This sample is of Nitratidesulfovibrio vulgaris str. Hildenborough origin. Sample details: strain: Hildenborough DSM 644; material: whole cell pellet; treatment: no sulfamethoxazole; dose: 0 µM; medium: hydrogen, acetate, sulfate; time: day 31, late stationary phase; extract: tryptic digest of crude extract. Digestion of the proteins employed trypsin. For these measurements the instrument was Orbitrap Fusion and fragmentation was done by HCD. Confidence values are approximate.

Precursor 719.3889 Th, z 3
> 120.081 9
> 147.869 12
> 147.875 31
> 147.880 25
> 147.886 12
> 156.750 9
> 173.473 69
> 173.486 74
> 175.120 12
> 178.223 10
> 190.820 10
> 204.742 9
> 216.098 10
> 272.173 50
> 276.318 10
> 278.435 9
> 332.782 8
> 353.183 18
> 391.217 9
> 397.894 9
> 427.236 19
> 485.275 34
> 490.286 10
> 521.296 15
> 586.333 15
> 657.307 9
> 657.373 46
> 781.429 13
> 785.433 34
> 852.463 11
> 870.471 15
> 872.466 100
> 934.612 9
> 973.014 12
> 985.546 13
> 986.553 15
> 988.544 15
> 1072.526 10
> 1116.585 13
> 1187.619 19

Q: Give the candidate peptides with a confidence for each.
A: QQILTQSAVAMLSQANSLPR (confidence 99%)

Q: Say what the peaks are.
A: {"175.12": "y1", "272.17": "y2", "586.33": "y5", "657.37": "y6", "785.43": "y7", "872.47": "y8", "985.55": "y9", "1116.59": "y10", "1187.62": "y11", "870.47": "b8", "353.18": "b3-NH3", "781.43": "b7-H2O", "852.46": "b8-H2O", "216.10": "int(QS)", "986.55": "y9 isotope"}

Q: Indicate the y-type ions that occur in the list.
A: y1, y2, y5, y6, y7, y8, y9, y10 and y11.

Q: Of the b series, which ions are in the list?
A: b8.